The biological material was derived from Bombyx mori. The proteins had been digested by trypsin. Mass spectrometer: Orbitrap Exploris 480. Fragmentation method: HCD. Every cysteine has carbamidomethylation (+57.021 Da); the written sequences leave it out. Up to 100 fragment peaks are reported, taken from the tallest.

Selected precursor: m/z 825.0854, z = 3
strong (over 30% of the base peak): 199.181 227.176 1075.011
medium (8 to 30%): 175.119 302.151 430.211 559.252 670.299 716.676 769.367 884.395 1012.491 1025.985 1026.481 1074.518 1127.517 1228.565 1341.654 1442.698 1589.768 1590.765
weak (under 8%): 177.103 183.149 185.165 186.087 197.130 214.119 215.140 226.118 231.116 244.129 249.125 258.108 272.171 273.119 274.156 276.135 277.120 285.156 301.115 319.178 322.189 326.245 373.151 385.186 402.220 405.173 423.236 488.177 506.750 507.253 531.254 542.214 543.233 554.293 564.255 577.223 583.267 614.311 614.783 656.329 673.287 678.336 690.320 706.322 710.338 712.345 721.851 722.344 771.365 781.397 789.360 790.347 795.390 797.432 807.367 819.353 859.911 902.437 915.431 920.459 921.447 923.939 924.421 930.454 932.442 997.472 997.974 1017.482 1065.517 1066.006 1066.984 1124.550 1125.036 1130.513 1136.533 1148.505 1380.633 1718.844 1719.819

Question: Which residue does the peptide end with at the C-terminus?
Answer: Arginine, written R.

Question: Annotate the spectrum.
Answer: y1 (175.119), y2 (322.189), y3 (423.236), y4 (583.267), y5 (670.299), y6 (769.367), y6²⁺ (385.186), y7 (884.395), y8 (1012.491), y8²⁺ (506.750), y9 (1127.517), y10 (1228.565), y10²⁺ (614.783), y11 (1341.654), y12 (1442.698), y12²⁺ (721.851), y13 (1589.768), y13²⁺ (795.390), y14²⁺ (859.911), y15²⁺ (923.939), y16²⁺ (997.472), y17²⁺ (1025.985), y18²⁺ (1074.518), y18³⁺ (716.676), b2 (227.176), b3 (326.245), y15-NH3²⁺ (915.431), y18-NH3²⁺ (1066.006), a2 (199.181), int(VP) (197.130), int(TL) (215.140), int(DK) (244.129), int(FT) (249.125), int(QE) (258.108), int(FQ) (276.135), int(EF) (277.120), int(PGF) (302.151), int(PGFQ) (430.211), int(PGFQE) (559.252), int(PGFQEF) (706.322), y8²⁺+i (507.253), y16²⁺+i (997.974), y17²⁺+i (1026.481), y18²⁺+i (1075.011), y13+i (1590.765)

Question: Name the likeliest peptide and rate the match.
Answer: LLVPGFQEFTLTDKDVSCTFR (99%)